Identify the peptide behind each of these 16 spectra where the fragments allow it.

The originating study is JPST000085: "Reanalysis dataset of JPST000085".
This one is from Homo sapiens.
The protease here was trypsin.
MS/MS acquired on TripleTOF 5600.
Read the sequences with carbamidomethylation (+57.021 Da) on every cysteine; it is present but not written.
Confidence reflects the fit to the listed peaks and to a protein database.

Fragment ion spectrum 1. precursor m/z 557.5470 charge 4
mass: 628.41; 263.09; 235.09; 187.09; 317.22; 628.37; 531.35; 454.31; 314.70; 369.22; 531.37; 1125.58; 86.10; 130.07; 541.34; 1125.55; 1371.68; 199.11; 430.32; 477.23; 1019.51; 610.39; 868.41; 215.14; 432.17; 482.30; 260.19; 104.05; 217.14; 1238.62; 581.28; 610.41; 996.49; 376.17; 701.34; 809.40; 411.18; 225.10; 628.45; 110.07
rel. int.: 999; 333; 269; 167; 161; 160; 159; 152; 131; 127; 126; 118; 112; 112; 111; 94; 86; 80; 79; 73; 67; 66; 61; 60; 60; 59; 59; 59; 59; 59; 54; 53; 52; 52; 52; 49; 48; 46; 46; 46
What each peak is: {"y3 +GLK": 317.22, "y5 +TL": 531.35, "y6 +P": 628.41, "y6^2": 314.70, "b2 +MM": 263.09, "b3 +I": 376.17, "b4 +T": 477.23, "b9": 1019.51, "y6-18": 610.39, "a2": 235.09, "internal PT": 199.11, "internal IT": 215.14, "internal HSW": 411.18, "internal TSQD": 432.17, "internal PTLGL": 482.30, "imm(L/I)": 86.10, "imm(M)": 104.05, "imm(H)": 110.07}
Call: MMITSQDVLHSWAVPTLGLK
Match probability: 90%
Theoretical neutral mass: 2226.1541 Da
Precursor error: +2.2 ppm
Bond coverage: 7 of 19
Neutral mass: 2226.159 Da

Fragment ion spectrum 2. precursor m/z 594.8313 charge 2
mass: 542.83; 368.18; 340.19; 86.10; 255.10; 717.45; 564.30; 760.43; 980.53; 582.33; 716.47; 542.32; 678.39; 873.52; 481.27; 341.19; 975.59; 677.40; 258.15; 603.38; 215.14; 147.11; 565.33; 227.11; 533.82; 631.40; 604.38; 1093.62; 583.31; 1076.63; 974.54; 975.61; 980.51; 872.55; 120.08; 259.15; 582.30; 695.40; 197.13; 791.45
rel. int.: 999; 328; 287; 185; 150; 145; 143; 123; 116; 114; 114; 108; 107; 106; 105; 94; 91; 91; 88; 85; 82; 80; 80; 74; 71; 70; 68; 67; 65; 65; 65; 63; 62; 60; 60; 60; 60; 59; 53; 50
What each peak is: {"y1 +K": 147.11, "y6": 678.39, "b3 +SLG": 258.15, "b7": 582.33, "y11-18^2": 542.32, "imm(L/I)": 86.10, "imm(F)": 120.08}
Call: SLGPVGAELAFK
Match probability: 60%
Neutral mass: 1187.648 Da

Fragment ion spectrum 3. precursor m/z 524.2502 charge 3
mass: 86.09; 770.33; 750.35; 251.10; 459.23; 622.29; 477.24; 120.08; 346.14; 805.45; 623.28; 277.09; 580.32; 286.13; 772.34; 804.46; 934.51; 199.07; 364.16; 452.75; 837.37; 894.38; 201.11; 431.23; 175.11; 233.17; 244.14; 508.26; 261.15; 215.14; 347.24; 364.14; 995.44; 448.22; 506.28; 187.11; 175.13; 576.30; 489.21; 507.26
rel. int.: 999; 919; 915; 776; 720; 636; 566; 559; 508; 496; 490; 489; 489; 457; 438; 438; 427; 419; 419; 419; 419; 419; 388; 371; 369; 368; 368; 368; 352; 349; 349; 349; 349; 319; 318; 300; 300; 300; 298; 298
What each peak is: {"y4": 507.26, "y5 +D": 622.29, "y6 +Q": 750.35, "y7 +S": 837.37, "y8 +G": 894.38, "y9 +T": 995.44, "b4": 477.24, "b5 +V": 576.30, "b2-18": 199.07, "b3-18": 346.14, "b4-18": 459.23, "imm(L/I)": 86.09}
Call: ESFLVTGSQDCTVK
Match probability: 99%
Theoretical neutral mass: 1569.7345 Da
Precursor error: -3.6 ppm
Bond coverage: 7 of 13
Neutral mass: 1569.729 Da

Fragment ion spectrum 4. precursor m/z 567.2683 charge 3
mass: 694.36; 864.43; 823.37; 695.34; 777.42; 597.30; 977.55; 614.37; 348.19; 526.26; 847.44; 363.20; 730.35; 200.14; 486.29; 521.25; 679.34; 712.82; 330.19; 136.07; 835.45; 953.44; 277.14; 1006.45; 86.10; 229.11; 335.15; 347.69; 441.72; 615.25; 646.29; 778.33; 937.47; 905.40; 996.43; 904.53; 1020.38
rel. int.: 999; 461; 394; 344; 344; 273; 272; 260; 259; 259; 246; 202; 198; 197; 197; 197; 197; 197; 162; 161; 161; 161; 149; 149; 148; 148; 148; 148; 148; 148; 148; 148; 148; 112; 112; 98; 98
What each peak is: {"y3 +STR": 363.20, "y4 +Y": 526.26, "y5 +A": 597.30, "y6 +P": 694.36, "y6^2": 347.69, "b9": 1006.45, "b7-18": 730.35, "a2": 200.14, "imm(L/I)": 86.10, "imm(Y)": 136.07}
Call: NLQSFGTEEPAYSTR
Match probability: 90%
Theoretical neutral mass: 1698.7849 Da
Precursor error: -1.1 ppm
Bond coverage: 4 of 14
Neutral mass: 1698.783 Da

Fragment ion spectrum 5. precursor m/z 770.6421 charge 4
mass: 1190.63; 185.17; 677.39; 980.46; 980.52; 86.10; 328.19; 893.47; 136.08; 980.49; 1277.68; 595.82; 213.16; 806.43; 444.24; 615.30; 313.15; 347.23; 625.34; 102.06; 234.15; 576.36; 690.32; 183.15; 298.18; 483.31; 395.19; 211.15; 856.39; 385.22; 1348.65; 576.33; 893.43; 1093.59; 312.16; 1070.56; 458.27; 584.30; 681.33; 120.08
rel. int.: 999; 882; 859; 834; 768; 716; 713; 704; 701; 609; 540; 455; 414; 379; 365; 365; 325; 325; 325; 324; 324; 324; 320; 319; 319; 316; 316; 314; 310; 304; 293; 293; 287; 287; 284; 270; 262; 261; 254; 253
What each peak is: {"y2 +SK": 234.15, "y3 +L": 347.23, "y5 +TQ": 576.33, "y6 +T": 677.39, "y7 +E": 806.43, "y8 +S": 893.47, "y9 +S": 980.49, "y10 +L": 1093.59, "y11 +P": 1190.63, "y11^2": 595.82, "y12 +S": 1277.68, "b2 +VI": 213.16, "b3 +D": 328.19, "b6 +PVT": 625.34, "y4-17": 458.27, "b17-17^2": 893.43, "a2": 185.17, "internal DPV": 312.16, "internal PLSSET": 615.30, "imm(L/I)": 86.10, "imm(Y)": 136.08}
Call: VIDPVTGKPCAGTTYLESPLSSETTQLSK
Match probability: 90%
Theoretical neutral mass: 3078.5431 Da
Precursor error: -1.2 ppm
Bond coverage: 13 of 28
Neutral mass: 3078.539 Da

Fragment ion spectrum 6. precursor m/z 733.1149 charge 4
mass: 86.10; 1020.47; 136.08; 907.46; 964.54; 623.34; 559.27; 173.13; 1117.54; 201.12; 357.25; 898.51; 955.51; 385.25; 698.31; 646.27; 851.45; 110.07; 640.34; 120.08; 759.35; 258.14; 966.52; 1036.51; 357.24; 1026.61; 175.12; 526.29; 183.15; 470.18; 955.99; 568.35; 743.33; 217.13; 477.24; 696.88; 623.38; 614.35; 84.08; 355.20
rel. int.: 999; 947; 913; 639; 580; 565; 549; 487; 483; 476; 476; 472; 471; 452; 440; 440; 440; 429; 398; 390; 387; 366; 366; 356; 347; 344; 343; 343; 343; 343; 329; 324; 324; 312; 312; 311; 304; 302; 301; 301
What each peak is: {"y4": 526.29, "y5 +P": 623.34, "y7 +DI": 851.45, "y8 +L": 964.54, "y17^2": 1036.51, "b6": 646.27, "b7 +I": 759.35, "y2-18": 258.14, "internal PLHE": 477.24, "imm(K-17)": 84.08, "imm(L/I)": 86.10, "imm(H)": 110.07, "imm(F)": 120.08, "imm(Y)": 136.08}
Call: VGNCTNIVYPPCDVQTFLDIPLHEK
Match probability: 90%
Theoretical neutral mass: 2928.4150 Da
Precursor error: +5.3 ppm
Bond coverage: 7 of 24
Neutral mass: 2928.430 Da

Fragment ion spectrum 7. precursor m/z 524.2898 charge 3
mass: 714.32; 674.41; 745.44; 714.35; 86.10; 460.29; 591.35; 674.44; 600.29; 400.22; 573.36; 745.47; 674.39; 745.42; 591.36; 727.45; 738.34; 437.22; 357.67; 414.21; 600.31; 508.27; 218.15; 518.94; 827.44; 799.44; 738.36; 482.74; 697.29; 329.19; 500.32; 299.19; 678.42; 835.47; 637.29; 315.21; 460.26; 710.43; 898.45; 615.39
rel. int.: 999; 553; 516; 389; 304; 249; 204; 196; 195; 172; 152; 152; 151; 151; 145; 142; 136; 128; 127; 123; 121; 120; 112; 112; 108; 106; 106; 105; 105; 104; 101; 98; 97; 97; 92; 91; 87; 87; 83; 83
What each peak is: {"b3 +TVQ": 329.19, "b7": 714.35, "b8 +I": 827.44, "imm(L/I)": 86.10}
Call: TVQSNSPISALAPTGK
Match probability: 40%
Next best: GDQSRVRRPETLR via the M+1 peak, probability 10%
The fragments do not clearly separate these candidates.
Neutral mass: 1569.848 Da

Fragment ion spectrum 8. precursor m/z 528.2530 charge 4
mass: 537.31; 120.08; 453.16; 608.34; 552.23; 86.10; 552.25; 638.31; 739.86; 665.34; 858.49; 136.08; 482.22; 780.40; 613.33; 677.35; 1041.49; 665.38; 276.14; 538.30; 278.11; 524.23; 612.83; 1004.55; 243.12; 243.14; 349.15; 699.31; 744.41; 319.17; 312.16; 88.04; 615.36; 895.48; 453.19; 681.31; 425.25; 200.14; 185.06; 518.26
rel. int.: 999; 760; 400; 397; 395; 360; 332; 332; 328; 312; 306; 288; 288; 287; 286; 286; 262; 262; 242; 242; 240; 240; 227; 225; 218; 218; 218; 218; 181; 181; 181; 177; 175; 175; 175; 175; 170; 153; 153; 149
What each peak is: {"y4": 537.31, "y5 +A": 608.34, "y7 +DG": 780.40, "y9 +FN": 1041.49, "b4": 453.16, "b5 +V": 552.23, "a5": 524.23, "internal AYN": 349.15, "imm(L/I)": 86.10, "imm(D)": 88.04, "imm(F)": 120.08, "imm(Y)": 136.08}
Call: SSYDVFQLEFNDGAYNIK
Match probability: 90%
Theoretical neutral mass: 2108.9691 Da
Precursor error: +6.5 ppm
Bond coverage: 6 of 17
Neutral mass: 2108.983 Da

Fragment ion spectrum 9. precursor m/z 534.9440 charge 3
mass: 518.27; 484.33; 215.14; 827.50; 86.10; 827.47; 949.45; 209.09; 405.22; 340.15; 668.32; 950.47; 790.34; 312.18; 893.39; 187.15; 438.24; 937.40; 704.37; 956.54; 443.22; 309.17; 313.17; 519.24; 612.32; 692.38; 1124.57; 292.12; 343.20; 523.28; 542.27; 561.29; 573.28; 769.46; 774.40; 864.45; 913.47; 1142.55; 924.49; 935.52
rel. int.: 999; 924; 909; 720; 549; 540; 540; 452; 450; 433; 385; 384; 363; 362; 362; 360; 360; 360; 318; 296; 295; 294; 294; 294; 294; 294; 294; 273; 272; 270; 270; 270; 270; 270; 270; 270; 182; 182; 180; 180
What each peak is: {"y4": 518.27, "y8": 949.45, "b2 +TI": 215.14, "b3 +Q": 343.20, "y10-17": 1142.55, "imm(L/I)": 86.10}
Call: TIQTPIGSTWNTQR
Match probability: 90%
Theoretical neutral mass: 1601.8162 Da
Precursor error: -3.7 ppm
Bond coverage: 4 of 13
Neutral mass: 1601.810 Da

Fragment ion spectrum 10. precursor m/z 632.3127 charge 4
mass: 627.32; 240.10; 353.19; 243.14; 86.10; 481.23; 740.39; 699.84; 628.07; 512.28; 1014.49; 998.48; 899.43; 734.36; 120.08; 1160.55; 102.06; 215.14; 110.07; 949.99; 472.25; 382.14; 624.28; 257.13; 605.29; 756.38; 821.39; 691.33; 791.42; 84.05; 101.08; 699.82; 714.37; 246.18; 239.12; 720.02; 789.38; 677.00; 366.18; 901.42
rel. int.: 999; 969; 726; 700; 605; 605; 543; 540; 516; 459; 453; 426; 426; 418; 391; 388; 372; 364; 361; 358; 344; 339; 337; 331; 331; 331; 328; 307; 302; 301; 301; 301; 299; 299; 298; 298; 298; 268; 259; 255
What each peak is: {"y2 +VK": 246.18, "y4 +HE": 512.28, "y5 +D": 627.32, "y6 +L": 740.39, "y13^2": 791.42, "y16^2 +TSE": 949.99, "y17^2 +E": 1014.49, "b2 +QQ": 257.13, "b2-17": 240.10, "b12-18^2": 699.82, "b13-18^2": 756.38, "b14-17^2": 821.39, "internal IRSD": 472.25, "imm(L/I)": 86.10, "imm(H)": 110.07}
Call: QQLEETSEIRSDLEQLDHEVK
Match probability: 90%
Theoretical neutral mass: 2525.2245 Da
Precursor error: -1.1 ppm
Bond coverage: 8 of 20
Neutral mass: 2525.222 Da

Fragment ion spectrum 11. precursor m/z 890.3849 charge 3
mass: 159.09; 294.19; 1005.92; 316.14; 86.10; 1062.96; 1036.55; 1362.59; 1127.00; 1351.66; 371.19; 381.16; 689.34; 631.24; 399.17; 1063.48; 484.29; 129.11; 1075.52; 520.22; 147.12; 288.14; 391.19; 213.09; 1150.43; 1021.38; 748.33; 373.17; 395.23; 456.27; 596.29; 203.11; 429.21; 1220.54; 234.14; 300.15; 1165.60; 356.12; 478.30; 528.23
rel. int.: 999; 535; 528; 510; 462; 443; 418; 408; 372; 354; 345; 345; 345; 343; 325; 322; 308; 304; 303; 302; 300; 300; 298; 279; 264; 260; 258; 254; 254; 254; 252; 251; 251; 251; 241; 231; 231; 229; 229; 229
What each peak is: {"y1 +K": 147.12, "y4 +EED": 520.22, "y8": 1021.38, "y9 +E": 1150.43, "y16^2": 1005.92, "y18^2 +EL": 1127.00, "b9": 1220.54, "y3-18": 373.17, "y5-17^2": 316.14, "b2-18": 213.09, "b3-18": 399.17, "a2": 203.11, "internal WEL": 429.21, "imm(W)": 159.09}
Call: ETWELEEFREGIEEEDQEEDK
Match probability: 90%
Theoretical neutral mass: 2668.1300 Da
Precursor error: +1.1 ppm
Bond coverage: 7 of 20
Neutral mass: 2668.133 Da

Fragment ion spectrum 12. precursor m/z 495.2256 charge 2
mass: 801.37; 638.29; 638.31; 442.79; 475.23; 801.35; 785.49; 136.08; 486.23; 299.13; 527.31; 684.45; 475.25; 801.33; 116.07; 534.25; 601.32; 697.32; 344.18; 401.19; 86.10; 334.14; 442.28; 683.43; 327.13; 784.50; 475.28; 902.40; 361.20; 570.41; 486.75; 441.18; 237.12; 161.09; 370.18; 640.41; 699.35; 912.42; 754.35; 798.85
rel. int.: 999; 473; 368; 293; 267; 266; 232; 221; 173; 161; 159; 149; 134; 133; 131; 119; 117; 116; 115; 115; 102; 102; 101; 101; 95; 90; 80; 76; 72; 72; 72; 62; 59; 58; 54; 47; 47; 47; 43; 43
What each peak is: {"y2 +WR": 361.20, "y4 +YN": 638.31, "y5 +Y": 801.37, "y5^2": 401.19, "y6 +T": 902.40, "b3-18": 334.14, "a2": 161.09, "p-18^2": 486.23, "imm(Y)": 136.08}
Call: STYYNWR
Match probability: 95%
Theoretical neutral mass: 988.4403 Da
Precursor error: -3.7 ppm
Bond coverage: 4 of 6
Neutral mass: 988.437 Da

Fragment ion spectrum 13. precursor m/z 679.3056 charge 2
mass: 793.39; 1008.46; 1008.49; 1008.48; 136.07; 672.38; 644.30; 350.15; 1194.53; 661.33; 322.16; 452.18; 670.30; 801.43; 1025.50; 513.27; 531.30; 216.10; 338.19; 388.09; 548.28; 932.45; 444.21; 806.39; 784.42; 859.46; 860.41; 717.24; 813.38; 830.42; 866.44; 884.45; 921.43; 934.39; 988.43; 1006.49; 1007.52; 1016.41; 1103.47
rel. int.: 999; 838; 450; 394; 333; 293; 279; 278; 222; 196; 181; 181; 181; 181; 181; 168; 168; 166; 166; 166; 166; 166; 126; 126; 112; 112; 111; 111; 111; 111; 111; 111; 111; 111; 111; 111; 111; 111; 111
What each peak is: {"y4": 531.30, "y6 +FD": 793.39, "y7 +Q": 921.43, "y8 +S": 1008.48, "y9 +W": 1194.53, "b2 +YW": 350.15, "y4-18": 513.27, "p-18^2": 670.30, "imm(Y)": 136.07}
Call: YWSQFDENIR
Match probability: 99%
Theoretical neutral mass: 1356.6099 Da
Precursor error: -9.7 ppm
Bond coverage: 5 of 9
Neutral mass: 1356.597 Da

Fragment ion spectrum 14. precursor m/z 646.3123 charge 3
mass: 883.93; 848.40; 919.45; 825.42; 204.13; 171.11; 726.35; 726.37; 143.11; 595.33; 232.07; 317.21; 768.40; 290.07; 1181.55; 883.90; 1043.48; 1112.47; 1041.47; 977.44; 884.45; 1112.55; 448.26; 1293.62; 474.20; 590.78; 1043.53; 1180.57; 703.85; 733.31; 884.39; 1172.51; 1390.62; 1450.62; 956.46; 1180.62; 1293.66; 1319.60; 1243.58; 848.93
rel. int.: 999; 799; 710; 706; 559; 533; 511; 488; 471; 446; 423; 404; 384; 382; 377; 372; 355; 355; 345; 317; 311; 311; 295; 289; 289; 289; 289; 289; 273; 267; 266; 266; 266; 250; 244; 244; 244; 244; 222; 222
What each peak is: {"y3 +LGK": 317.21, "y4 +M": 448.26, "y5 +F": 595.33, "y6 +M": 726.37, "y7 +V": 825.42, "y8 +M": 956.46, "y10 +HS": 1180.57, "y10^2": 590.78, "y11 +L": 1293.66, "y13^2 +EL": 768.40, "y14^2 +C": 848.40, "y15^2 +A": 883.93, "y16^2 +A": 919.45, "internal AC": 232.07}
Call: VAACELLHSMVMFMLGK
Match probability: 99%
Theoretical neutral mass: 1935.9443 Da
Precursor error: -15.1 ppm
Bond coverage: 12 of 16
Neutral mass: 1935.915 Da

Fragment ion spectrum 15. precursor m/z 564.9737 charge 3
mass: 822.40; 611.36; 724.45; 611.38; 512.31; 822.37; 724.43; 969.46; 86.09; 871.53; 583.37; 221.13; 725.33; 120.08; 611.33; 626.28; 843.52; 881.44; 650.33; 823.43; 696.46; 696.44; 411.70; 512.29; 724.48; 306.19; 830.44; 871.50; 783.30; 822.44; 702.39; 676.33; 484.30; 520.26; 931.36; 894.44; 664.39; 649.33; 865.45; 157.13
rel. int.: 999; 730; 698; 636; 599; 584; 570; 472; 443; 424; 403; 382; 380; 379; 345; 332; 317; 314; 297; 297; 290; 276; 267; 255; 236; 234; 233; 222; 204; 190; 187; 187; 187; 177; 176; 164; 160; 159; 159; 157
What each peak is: {"y5": 626.28, "y6 +V": 725.33, "y7 +P": 822.40, "y7^2": 411.70, "y8 +F": 969.46, "b4": 512.29, "b5 +V": 611.36, "b5^2": 306.19, "b6 +I": 724.45, "b7 +F": 871.50, "a7": 843.52, "imm(L/I)": 86.09, "imm(F)": 120.08}
Call: RLNQVIFPVSYNDK
Match probability: 90%
Theoretical neutral mass: 1691.8995 Da
Precursor error: -0.1 ppm
Bond coverage: 6 of 13
Neutral mass: 1691.899 Da

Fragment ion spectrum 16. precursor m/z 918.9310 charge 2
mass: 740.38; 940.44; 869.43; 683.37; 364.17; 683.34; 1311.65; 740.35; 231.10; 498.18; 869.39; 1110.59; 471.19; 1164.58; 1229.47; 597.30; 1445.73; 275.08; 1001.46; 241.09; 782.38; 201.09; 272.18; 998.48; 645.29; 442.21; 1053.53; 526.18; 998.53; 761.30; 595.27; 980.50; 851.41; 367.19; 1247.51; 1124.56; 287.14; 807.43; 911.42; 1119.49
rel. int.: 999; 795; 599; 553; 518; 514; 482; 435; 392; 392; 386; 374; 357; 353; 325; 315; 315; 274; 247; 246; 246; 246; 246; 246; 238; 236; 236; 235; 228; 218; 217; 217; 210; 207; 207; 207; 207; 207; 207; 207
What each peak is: {"y3 +CGK": 364.17, "y11": 1164.58, "y12 +F": 1311.65, "b2 +NC": 275.08, "b4 +NH": 526.18, "b11": 1247.51, "a4": 498.18}
Call: NCNHFSSALSEILCGK
Match probability: 90%
Theoretical neutral mass: 1835.8295 Da
Precursor error: +9.8 ppm
Bond coverage: 5 of 15
Neutral mass: 1835.847 Da